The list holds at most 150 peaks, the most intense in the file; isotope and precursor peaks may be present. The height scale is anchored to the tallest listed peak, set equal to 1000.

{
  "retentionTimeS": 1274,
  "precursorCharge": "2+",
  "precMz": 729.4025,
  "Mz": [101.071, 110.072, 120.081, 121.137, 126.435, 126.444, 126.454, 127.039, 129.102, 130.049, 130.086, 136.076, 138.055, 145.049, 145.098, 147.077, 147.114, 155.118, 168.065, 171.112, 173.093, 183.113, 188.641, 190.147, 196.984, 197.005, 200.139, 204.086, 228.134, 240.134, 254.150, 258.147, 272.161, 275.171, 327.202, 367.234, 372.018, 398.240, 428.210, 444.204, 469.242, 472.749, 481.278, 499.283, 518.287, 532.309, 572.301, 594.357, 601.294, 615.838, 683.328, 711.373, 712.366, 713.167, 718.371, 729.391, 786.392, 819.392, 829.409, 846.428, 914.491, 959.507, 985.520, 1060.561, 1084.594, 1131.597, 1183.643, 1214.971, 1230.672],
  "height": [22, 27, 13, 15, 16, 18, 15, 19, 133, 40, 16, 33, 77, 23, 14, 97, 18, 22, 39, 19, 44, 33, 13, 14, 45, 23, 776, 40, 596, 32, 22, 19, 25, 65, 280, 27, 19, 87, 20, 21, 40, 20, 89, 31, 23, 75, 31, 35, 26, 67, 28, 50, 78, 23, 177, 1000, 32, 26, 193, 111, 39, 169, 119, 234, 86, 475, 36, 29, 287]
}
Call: NIVATIQGEKEKQ
Conf.: 0.99
Modified residues: none
Formula: C62H108N18O22
Theoretical neutral mass: 1456.7886 Da
Error: +1.3 ppm
Bond coverage: 9 of 12
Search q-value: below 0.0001
Source protein: Uncharacterized protein (SMACR_01967, A0A8S8ZPQ4)
Taxon: Sordaria macrospora
Neutral mass: 1456.790 Da
Order not shown by the fragments: N1-I2, G8-E9, K10-E11
Peak labels: Imm-Q = 101.071 | y1-17 = 130.049 | internal AT-28 = 145.098 | y1 = 147.077 | internal VA = 171.112 | internal AT = 173.093 | a2 = 200.139 | b2 = 228.134 | internal VAT-18 = 254.150 | y2-17 = 258.147 | internal VAT = 272.161 | y2 = 275.171 | b3 = 327.202 | b4 = 398.240 | b5-18 = 481.278 | b5 = 499.283 | y4 = 532.309 | b6-18 = 594.357 | y11^2 = 615.838 | y6 = 718.371 | y7-17 = 829.409 | y7 = 846.428 | y8 = 959.507 | y9 = 1060.561 | y10 = 1131.597 | b11 = 1183.643 | y11 = 1230.672

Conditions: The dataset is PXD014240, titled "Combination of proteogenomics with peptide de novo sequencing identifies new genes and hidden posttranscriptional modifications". Organism(s): Sordaria macrospora. Sample conditions: strain: R19027 (wild type); genotype: wild type; genome: PRJNA391581; material: mycelium; time: 7 days; medium: BMM liquid medium; method: trypsin digestion, pH 8. Digestion of the proteins employed trypsin.